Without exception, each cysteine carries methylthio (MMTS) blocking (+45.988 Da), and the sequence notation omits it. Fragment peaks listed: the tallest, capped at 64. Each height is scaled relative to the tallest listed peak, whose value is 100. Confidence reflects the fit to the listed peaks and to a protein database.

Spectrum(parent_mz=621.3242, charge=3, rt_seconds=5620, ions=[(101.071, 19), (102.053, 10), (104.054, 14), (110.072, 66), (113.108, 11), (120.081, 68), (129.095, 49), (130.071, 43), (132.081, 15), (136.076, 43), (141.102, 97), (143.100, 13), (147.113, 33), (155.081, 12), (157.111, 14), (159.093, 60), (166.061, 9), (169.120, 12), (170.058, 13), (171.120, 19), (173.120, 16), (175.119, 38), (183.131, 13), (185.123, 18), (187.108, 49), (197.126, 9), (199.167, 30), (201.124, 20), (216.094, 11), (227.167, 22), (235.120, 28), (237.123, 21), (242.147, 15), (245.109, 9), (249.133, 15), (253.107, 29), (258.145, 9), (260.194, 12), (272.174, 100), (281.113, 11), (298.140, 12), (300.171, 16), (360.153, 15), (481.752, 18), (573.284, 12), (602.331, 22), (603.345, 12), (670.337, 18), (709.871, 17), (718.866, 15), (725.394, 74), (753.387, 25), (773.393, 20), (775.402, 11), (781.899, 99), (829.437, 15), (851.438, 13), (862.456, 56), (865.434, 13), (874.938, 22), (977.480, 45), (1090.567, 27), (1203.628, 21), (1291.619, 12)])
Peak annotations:
| m/z | ion |
|---|---|
| 175.119 | y_1+ |
| 272.174 | y_2+ |
| 725.394 | y_6+ |
| 862.456 | y_7+ |
| 977.480 | y_8+ |
| 1090.567 | y_9+ |
| 1203.628 | y_10+ |
| 602.331 | y_10++ |
| 709.871 | y_12++ |
| 753.387 | y_13++ |
| 781.899 | y_14++ |
| 874.938 | y_15++ |
| 300.171 | b_2+ |
| 773.393 | y_14-NH3++ |
| 235.120 | internal HP |
| 360.153 | internal GSSQ |
| 101.071 | Q immonium |
| 102.053 | E immonium |
| 110.072 | H immonium |
| 159.093 | W immonium |
Proposed peptide: IWGSSQLIDHPNLEPR
Confidence: 99%
Formula: C83H128N24O25 | Theoretical neutral mass: 1860.9482 Da | Mass error: +1.4 ppm | Explained intensity: 46% | Cleavages seen: 11 of 15 | Measured neutral mass: 1860.951 Da | Peptide ends: one end was not made by the enzyme | Order taken from the database: S5-Q6, P11-E14

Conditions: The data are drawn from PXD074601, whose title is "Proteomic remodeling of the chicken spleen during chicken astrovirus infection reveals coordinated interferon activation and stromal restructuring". Sample from Gallus gallus. Experimental condition: strain: specific-pathogen-free White Leghorn; material: spleen; time: 4 days post-infection. The digestion used trypsin. Instrument: Q Exactive.